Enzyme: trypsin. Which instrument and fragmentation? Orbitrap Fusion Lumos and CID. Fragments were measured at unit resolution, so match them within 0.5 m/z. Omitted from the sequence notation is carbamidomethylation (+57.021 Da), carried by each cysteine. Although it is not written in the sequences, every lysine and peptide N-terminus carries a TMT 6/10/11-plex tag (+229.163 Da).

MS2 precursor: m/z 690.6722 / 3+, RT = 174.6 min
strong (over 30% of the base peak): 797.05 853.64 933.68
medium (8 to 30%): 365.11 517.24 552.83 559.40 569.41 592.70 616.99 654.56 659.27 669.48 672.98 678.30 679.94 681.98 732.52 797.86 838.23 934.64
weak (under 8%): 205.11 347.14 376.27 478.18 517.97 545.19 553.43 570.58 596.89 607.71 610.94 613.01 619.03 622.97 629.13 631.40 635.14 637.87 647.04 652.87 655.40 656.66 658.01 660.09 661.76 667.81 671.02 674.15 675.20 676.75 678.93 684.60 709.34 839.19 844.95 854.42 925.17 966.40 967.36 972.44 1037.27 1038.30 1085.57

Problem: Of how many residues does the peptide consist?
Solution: Its length is 17 residues.

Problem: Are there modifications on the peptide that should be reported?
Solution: No, none to report.

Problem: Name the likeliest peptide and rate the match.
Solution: GHPLGATGLAQCAELCW [99%]

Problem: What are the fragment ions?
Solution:
205.11	y1
365.11	y2
478.18	y3
678.30	y5
838.23	y6
966.40	y7
517.24	b9++
552.83	b10++
616.99	b11++
732.52	b13++
797.05	b14++
853.64	b15++
933.68	b16++
347.14	y2-H2O
839.19	y6 13C
967.36	y7 13C

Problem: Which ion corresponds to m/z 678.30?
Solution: Peak at m/z 678.30, assigned y5: the last 5 residues (AELCW), charge 1+.

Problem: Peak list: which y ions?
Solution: y1, y2, y3, y5, y6 and y7.

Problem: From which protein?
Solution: Sterol carrier protein 2 (Scp2, P11915), residues 354 to 370; number of other genes with the same peptide: 1.